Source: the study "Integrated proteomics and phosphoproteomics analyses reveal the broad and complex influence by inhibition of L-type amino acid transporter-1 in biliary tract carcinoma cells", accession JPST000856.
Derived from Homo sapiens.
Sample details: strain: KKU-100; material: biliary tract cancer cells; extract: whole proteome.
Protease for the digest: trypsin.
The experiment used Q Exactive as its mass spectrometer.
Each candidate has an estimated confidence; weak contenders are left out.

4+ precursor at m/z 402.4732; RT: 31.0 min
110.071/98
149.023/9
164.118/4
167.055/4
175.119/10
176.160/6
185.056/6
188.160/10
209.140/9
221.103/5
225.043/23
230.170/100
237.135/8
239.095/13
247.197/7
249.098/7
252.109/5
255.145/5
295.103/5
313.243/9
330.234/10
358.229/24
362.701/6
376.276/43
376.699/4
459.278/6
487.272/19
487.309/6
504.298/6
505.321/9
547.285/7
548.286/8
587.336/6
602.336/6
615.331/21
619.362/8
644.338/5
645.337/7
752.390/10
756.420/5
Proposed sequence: [TMT6plex]-QEQHVHNEK[TMT6plex]
Reliability: very strong, 99%
PTMs: a TMT 6/10/11-plex tag on the N-terminus and a TMT 6/10/11-plex tag on K9 | Intensity explained: 71% | Bond coverage: 8 of 8 | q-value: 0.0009
Peak annotations:
110.07  imm H
209.14  int(HV-CO)
230.17  cleaved tag
237.14  int(HV)
252.11  int(HN)
330.23  a1+
358.23  b1+
376.28  y1+
376.70  b4++
459.28  a2+
487.27  b2+
487.31  y2-H2O+
505.32  y2+
587.34  a3+
602.34  y3-NH3+
615.33  b3+
619.36  y3+
752.39  b4+
756.42  y4+